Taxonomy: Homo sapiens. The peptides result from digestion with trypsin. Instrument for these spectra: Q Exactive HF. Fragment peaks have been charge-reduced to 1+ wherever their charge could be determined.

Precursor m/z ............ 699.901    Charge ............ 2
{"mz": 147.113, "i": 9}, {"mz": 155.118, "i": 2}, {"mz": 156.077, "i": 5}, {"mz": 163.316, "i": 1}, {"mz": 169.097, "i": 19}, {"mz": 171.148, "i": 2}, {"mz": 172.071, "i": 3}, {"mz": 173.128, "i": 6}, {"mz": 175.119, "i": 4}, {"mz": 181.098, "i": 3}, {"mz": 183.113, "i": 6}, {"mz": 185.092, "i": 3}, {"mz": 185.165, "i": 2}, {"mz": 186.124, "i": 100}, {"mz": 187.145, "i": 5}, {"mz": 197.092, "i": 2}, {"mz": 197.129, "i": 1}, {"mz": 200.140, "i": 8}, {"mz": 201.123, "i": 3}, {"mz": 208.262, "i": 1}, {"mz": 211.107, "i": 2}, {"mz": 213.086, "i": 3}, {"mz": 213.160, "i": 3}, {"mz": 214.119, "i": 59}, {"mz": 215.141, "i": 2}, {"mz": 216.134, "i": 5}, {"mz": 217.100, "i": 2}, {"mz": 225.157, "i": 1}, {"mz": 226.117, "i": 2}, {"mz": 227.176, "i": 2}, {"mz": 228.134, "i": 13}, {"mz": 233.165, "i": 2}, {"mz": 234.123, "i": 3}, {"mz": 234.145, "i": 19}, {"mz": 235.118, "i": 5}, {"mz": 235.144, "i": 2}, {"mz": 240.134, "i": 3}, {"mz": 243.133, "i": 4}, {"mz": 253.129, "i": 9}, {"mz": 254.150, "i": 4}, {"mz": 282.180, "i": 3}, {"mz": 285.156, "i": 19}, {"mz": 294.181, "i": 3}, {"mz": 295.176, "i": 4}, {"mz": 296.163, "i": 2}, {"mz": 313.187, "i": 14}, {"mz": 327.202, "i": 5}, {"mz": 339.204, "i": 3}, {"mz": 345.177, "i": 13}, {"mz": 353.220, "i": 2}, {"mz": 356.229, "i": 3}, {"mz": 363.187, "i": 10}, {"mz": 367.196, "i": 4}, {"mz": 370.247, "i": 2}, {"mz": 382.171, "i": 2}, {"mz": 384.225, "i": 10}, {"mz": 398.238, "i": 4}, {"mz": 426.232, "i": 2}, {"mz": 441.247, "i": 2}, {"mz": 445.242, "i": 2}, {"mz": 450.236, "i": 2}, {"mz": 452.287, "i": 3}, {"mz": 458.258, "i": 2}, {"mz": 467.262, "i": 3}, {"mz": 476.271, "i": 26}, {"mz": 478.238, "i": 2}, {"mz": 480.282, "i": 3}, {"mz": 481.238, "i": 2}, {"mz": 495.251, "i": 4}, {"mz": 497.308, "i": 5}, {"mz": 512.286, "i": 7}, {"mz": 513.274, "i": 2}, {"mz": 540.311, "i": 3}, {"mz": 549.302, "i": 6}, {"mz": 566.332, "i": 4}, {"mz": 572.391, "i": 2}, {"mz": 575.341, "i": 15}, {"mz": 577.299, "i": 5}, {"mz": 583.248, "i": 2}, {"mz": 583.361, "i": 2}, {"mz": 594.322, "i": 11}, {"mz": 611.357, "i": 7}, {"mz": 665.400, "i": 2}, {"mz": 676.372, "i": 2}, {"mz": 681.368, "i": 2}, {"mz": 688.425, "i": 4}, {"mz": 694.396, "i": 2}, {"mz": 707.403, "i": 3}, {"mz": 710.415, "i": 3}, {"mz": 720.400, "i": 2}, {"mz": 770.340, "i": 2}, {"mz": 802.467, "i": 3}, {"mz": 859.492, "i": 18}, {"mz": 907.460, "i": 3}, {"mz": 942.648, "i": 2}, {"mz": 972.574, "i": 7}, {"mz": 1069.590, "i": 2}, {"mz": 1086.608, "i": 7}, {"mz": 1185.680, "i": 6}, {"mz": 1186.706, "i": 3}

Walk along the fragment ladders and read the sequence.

The neutral mass of the precursor (m/z 699.901, 2+) is 1397.787 Da.

For the y series, read from the C-terminus and start from water plus a proton (19.018):
y1 147.113: +128.095 = K
y2 234.145: +87.032 = S
y3 363.187: +129.042 = E
y4 476.271: +113.084 = L/I
y5 575.341: +99.070 = V
y6 688.425: +113.084 = L/I
y7 802.467: +114.042 = N
y8 859.492: +57.025 = G
y9 972.574: +113.082 = L/I
y10 1086.608: +114.034 = N
y11 1185.680: +99.072 = V
Beyond the last y ion, up to the whole peptide (MH+): 213.11 = a mass that would fit G + R, or N + V

b series (read from the N-terminus; start 1.007, a proton):
b2 214.119: +213.112 = a mass that would fit G + R, or N + V
b3 313.187: +99.068 = V
b5 540.311: +227.124 = a mass that would fit A + R, or L/I + N, or Q + V

Reading, N- to C-terminus: (213.112 Da)VNLGNLVLESK (unresolved stretches are given as masses). L = Leu or Ile.

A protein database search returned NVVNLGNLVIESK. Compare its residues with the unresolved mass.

NV weighs 213.111, for the gap of 213.112.
Its calculated mass is 1397.788 Da, and the precursor gives 1397.787.

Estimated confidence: 0.99
Peaks accounted for: 147.11 -> y1, 172.07 -> int GN, 185.17 -> int LV-CO, 186.12 -> a2, 197.09 -> b2-NH3, 200.14 -> int NL-CO, 213.16 -> int LV, 214.12 -> b2, 216.13 -> y2-H2O, 228.13 -> int NL, 234.15 -> y2, 243.13 -> int IE, 285.16 -> int NLG, 295.18 -> b3-H2O, 296.16 -> b3-NH3, 313.19 -> b3, 327.20 -> int VNL, 345.18 -> y3-H2O, 363.19 -> y3, 384.23 -> int VNLG, 398.24 -> int LGNL, 458.26 -> y4-H2O, 476.27 -> y4, 540.31 -> b5, 575.34 -> y5, 688.43 -> y6, 802.47 -> y7, 859.49 -> y8, 972.57 -> y9, 1069.59 -> y10-NH3, 1086.61 -> y10, 1185.68 -> y11